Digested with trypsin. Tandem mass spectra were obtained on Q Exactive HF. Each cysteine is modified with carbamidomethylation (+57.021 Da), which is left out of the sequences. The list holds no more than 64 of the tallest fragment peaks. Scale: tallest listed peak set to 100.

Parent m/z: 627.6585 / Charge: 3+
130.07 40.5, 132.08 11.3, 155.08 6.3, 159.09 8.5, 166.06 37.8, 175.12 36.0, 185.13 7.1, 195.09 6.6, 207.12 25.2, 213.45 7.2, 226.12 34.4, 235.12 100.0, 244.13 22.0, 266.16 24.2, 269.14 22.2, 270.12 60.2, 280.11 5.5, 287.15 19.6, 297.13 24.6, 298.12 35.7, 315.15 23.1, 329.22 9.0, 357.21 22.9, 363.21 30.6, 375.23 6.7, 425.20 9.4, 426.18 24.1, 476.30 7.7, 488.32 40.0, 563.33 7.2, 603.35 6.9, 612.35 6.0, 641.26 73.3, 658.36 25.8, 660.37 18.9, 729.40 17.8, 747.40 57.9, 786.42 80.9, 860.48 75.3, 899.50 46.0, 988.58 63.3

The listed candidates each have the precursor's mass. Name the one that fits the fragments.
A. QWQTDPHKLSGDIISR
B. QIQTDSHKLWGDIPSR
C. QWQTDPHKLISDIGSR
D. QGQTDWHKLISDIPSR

A: QWQTDPHKLSGDIISR. Matched b and y ions per candidate: 9 for A, 1 for B, 6 for C and 1 for D.

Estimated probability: 0.99
Ions assigned: int(PH) at 235.12 | y8 at 860.48 | b5-18 at 641.26 | y9 at 988.58 | y7 at 747.40 | y4 at 488.32 | y1 at 175.12 | b2-17 at 298.12 | int(PHK) at 363.21 | int(PH-28) at 207.12 | b2-18 at 297.13 | int(HK) at 266.16 | b3-17 at 426.18 | b2 at 315.15 | a2 at 287.15 | y6 at 660.37 | b3-18 at 425.20 | int(KLS) at 329.22 | W immonium at 159.09 | int(PHKL) at 476.30 | int(PHKLS) at 563.33 | y5 at 603.35 | y3 at 375.23